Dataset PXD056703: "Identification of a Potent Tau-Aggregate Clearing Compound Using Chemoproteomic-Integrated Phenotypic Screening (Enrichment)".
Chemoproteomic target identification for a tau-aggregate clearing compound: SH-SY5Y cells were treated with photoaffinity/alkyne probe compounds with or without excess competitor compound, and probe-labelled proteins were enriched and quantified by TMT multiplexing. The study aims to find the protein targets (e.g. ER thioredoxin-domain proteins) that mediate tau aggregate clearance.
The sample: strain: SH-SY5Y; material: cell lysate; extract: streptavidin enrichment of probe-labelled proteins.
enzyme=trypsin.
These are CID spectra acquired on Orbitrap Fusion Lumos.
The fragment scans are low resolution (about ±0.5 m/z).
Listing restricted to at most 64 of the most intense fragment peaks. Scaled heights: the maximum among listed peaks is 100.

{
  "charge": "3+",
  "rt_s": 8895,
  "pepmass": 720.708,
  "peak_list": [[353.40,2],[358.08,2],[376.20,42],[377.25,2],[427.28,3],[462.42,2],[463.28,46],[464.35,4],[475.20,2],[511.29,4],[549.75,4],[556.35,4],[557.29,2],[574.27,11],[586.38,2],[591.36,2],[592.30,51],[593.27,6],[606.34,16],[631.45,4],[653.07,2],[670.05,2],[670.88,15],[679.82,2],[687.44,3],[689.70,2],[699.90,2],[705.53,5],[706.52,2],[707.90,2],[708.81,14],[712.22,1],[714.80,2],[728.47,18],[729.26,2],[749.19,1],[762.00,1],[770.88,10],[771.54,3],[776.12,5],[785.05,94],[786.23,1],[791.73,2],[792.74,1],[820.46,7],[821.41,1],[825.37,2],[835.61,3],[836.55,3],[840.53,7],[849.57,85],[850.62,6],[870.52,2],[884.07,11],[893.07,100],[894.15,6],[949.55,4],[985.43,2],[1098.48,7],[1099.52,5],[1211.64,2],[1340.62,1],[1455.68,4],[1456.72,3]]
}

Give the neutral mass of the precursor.
2159.102 Da, where the mass equals 3 times (m/z − 1.00728).

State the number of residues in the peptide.
The peptide has 16 residues.

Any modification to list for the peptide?
Yes: oxidation on M3 and a TMT 6/10/11-plex tag on K16.

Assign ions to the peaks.
376.20 [y1] | 463.28 [y2] | 592.30 [y3] | 705.53 [y4] | 820.46 [y5] | 949.55 [y6] | 825.37 [y12 2+] | 511.29 [b4] | 870.52 [b7] | 985.43 [b8] | 1098.48 [b9] | 549.75 [b9 2+] | 1211.64 [b10] | 606.34 [b10 2+] | 1340.62 [b11] | 670.88 [b11 2+] | 1455.68 [b12] | 728.47 [b12 2+] | 785.05 [b13 2+] | 849.57 [b14 2+] | 893.07 [b15 2+] | 574.27 [y3-H2O] | 687.44 [y4-H2O] | 840.53 [b14-H2O 2+] | 884.07 [b15-H2O 2+] | 377.25 [y1 M+1] | 464.35 [y2 M+1] | 593.27 [y3 M+1] | 706.52 [y4 M+1] | 821.41 [y5 M+1] | 1099.52 [b9 M+1] | 1456.72 [b12 M+1]

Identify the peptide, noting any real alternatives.
HLM(ox)LPDFDLLEDIESK(tmt), probability 99%

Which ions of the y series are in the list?
y1, y2, y3, y4, y5, y6 and y12.

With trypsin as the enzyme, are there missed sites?
None.